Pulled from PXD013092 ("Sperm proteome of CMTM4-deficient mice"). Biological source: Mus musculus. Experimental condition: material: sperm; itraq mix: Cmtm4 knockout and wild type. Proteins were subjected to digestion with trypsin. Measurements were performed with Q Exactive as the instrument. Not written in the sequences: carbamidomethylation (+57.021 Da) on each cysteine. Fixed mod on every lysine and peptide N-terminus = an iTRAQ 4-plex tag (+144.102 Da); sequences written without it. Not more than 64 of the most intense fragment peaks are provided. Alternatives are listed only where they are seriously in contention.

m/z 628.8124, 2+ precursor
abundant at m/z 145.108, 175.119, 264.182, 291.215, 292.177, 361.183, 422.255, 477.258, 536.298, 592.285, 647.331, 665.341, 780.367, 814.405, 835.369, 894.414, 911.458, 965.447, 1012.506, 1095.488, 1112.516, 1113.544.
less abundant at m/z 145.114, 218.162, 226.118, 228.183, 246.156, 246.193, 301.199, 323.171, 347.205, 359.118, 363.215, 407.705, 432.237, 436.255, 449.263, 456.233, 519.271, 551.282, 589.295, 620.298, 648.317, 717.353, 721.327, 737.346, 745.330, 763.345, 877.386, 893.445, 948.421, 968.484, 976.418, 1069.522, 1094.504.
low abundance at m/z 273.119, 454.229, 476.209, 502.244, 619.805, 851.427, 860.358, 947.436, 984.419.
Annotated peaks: y1 (291.215); y2 (422.255); y3 (536.298); y4 (665.341); y5 (780.367); y6 (894.414); y7 (965.447); b1 (292.177); b2 (363.215); b3 (477.258); b4 (592.285); b5 (721.327); b6 (835.369); y3-NH3 (519.271); y4-H2O (647.331); y4-NH3 (648.317); y5-NH3 (763.345); y6-NH3 (877.386); y7-H2O (947.436); y7-NH3 (948.421); a1 (264.182); a3 (449.263); precursor-H2O++ (619.805); precursor-NH3++ (620.298); int NDE (359.118); intact tag (145.108)
Best candidate: FANDENMK
Conf.: 99%
Chemical formula: C48[13C]6H85N13[15N]2O17S; Theoretical neutral mass: 1255.6111 Da; Precursor error: -0.6 ppm; Intensity explained: 55%; Bond coverage: 7 of 7; Protein match: Lysophosphatidylserine lipase ABHD12 (Abhd12, Q99LR1); Taxon: Mus musculus